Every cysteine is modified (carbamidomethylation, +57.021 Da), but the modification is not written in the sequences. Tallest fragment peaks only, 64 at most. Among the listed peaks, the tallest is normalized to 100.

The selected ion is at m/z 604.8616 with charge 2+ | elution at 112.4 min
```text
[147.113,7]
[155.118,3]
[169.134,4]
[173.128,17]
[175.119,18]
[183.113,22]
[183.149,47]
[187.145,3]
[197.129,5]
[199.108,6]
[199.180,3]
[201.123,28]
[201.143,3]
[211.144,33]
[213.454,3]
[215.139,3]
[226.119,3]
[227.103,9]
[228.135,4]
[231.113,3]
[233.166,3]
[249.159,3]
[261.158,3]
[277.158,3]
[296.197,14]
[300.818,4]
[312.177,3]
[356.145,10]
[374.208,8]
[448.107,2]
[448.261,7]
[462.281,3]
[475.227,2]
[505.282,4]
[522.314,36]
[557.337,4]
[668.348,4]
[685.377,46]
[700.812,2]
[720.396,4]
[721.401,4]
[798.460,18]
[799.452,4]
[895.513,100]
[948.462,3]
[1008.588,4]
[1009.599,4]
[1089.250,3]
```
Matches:
1) VTIPIYPLHR, confident, 99%
PTMs: none
Molecular formula: C58H93N15O13
Precursor error: +0.8 ppm
Share of listed intensity explained: 79%
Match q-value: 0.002
From protein: Cytochrome P450 3A18 (Cyp3a18, Q64581)
Protein positions: 394-403
Observed mass: 1207.709 Da
Residues the ladder does not order: V1-T2, P7-L8
Peak identities: 173.128 (a2), 175.119 (y1), 183.113 (b2-H2O), 183.149 (internal IP-CO), 187.145 (internal TI-CO), 197.129 (internal TI-H2O), 201.123 (b2), 211.144 (internal IP), 215.139 (internal TI), 296.197 (b3-H2O), 312.177 (y2), 374.208 (internal PIY), 448.261 (y7++), 522.314 (y4), 668.348 (y5-NH3), 685.377 (y5), 721.401 (internal PIYPLH), 798.460 (y6), 895.513 (y7)

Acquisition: The sample comes from Rattus norvegicus. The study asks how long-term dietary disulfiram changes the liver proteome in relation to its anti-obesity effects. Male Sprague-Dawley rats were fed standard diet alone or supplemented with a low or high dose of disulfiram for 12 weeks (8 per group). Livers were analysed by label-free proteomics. Sample details: strain: Sprague-Dawley; material: liver; treatment: disulfiram; dose: 100 mg/kg body weight; medium: standard diet; time: 12 weeks. Enzyme used for proteolysis: trypsin. Fragmentation by HCD; spectra measured on Q Exactive.